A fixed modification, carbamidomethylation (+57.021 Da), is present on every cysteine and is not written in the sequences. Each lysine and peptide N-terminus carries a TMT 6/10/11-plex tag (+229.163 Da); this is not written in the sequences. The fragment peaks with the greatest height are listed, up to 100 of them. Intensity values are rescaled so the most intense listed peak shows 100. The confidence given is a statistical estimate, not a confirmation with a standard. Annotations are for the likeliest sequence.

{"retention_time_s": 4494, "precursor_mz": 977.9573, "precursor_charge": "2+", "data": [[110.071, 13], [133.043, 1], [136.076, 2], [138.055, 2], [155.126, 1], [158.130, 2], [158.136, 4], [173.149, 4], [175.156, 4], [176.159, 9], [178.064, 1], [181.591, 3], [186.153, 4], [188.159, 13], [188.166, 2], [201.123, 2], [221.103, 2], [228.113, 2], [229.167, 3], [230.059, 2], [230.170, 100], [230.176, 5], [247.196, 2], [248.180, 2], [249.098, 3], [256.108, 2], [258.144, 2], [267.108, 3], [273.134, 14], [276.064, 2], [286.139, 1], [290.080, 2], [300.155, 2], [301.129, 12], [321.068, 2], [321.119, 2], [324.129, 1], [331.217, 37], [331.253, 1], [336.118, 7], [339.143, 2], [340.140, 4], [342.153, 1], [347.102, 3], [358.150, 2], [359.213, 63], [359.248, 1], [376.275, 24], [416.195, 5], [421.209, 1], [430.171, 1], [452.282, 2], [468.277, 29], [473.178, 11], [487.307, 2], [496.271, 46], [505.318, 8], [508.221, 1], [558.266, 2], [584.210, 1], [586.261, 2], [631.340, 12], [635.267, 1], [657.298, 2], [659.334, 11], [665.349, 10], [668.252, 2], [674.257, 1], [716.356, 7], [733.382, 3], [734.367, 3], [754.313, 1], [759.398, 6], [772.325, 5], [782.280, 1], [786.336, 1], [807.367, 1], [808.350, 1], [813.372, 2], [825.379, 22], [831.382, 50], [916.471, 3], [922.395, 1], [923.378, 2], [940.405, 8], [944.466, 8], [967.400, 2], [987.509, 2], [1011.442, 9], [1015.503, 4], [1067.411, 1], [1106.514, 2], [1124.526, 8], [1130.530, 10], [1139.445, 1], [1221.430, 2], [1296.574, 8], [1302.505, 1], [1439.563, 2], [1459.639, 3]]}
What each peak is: 376.275 y1 +K, 505.318 y2 +E, 665.349 y3 +C, 825.379 y4 +C, 940.405 y5 +D, 1011.442 y6 +A, 1124.526 y7 +L, 1296.574 y9 +GD, 1459.639 y10 +Y, 359.213 b1 +E, 496.271 b2 +H, 659.334 b3 +Y, 716.356 b4 +G, 831.382 b5 +D, 944.466 b6 +L, 1015.503 b7 +A, 1130.530 b8 +D, 359.248 y1-NH3, 487.307 y2-H2O, 807.367 y4-H2O, 808.350 y4-NH3, 922.395 y5-H2O, 923.378 y5-NH3, 1106.514 y7-H2O, 813.372 b5-H2O, 331.217 a1, 468.277 a2, 631.340 a3, 916.471 a6, 987.509 a7, 273.134 int(HY-CO), 276.064 int(DC), 286.139 int(GDL), 290.080 int(CE), 300.155 int(DLA), 301.129 int(HY), 321.068 int(CC), 336.118 int(YGD), 347.102 int(ADC), 358.150 int(HYG), 473.178 int(HYGD), 110.071 immonium H, 133.043 immonium C(cam), 136.076 immonium Y, 230.170 whole tag
Shortlist:
#1 EHYGDLADCCEK 99%
Formula: C76[13C]8H129N19[15N]2O28S2
Theoretical neutral mass: 1953.8966 Da
Precursor mass error: +1.7 ppm
Bond coverage: 11 of 11
Order not shown by the fragments: none

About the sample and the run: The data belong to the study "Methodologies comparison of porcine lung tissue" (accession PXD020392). This one is from Sus scrofa domesticus. The sample: material: lung tissue; tmt mix: control and hydrogen sulfide inhalation lung samples; fraction: fraction 4. Enzyme used for proteolysis: trypsin. Precursors were fragmented using HCD; instrument: Orbitrap Fusion Lumos.